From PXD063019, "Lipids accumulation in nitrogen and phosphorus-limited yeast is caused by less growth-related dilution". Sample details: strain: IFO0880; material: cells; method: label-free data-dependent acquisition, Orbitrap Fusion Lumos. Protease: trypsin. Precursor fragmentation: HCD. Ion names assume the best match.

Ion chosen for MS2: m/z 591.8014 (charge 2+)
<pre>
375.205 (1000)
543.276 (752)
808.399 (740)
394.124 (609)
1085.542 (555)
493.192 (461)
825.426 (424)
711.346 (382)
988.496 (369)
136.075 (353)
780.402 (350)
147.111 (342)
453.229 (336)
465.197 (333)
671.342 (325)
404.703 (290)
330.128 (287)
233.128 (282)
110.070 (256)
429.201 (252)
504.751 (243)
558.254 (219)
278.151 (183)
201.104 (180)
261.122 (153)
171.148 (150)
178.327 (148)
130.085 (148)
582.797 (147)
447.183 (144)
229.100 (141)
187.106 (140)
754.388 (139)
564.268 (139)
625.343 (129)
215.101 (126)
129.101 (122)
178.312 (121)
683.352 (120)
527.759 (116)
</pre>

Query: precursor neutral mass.
1181.588 Da [(m/z − 1.00728) × 2].

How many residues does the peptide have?
10 residues in total.

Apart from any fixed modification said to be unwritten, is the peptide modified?
No.

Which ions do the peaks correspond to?
m/z 147.11: y1
m/z 278.15: y2
m/z 375.21: y3
m/z 625.34: y5
m/z 754.39: y6
m/z 825.43: y7
m/z 988.50: y8
m/z 1085.54: y9
m/z 543.28: y9^2+
m/z 558.25: b5
m/z 671.34: b6
m/z 808.40: b7
m/z 404.70: b7^2+
m/z 453.23: b8^2+
m/z 129.10: y1-H2O
m/z 130.09: y1-NH3
m/z 261.12: y2-NH3
m/z 780.40: a7
m/z 582.80: precursor-H2O^2+
m/z 201.10: internal PM-CO
m/z 229.10: internal PM
m/z 711.35: internal PYAELH
m/z 110.07: Imm-H
m/z 136.08: Imm-Y

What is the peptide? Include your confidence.
PPYAELHPMK (confident, 99%)

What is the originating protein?
non-specific serine/threonine protein kinase (RHTO0S_03e01816g, A0A061ARQ1, Rhodotorula toruloides), residues 273 to 282 (not unique: other genes encoding it, 3).

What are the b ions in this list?
b5, b6, b7 and b8.